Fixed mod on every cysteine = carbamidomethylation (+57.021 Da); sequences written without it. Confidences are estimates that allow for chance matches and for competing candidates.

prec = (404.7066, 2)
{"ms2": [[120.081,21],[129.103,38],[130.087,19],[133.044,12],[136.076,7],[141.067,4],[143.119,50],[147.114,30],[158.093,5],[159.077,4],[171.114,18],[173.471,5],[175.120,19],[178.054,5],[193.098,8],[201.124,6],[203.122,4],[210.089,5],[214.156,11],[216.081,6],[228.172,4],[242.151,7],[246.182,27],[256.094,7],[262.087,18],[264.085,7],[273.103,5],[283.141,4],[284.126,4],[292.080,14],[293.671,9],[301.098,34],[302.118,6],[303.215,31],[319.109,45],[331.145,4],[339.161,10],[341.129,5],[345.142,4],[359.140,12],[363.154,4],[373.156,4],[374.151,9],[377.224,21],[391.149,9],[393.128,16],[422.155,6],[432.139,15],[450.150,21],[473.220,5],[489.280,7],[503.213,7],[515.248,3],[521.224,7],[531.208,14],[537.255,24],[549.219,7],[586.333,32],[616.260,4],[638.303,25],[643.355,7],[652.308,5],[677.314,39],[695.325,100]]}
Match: LGTCMVK
Reliability: very strong
Modifications: only the fixed ones | Elemental formula: C33H61N9O10S2 | Theoretical neutral mass: 807.3983 Da | Share of listed intensity explained: 58% | Taxon: Kuenenia stuttgartiensis | Observed mass: 807.399 Da | Order taken from the database: none
Matched peaks: y1 at 147.114, y2 at 246.182, y3 at 377.224, y4 at 537.255, y5 at 638.303, y6 at 695.325, b2 at 171.114, y1-H2O at 129.103, y1-NH3 at 130.087, y2-H2O at 228.172, y6-H2O at 677.314, y6-H2O^2 at 339.161, a2 at 143.119, internal GTC-H2O at 301.098, internal GTC at 319.109, internal CMV at 391.149, internal TCM at 393.128, internal GTCM at 450.150, imm C(cam) at 133.044

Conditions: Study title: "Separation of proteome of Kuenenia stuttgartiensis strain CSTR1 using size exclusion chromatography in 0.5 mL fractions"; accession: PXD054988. Species sampled: Candidatus Kuenenia stuttgartensis. Sample details: run type: fraction series; strain: CSTR1; material: cell extract; extract: size exclusion fraction F3 (0.5 mL); fraction: F3. Digestion was done with trypsin. For these measurements the instrument was Orbitrap Fusion and fragmentation was done by HCD.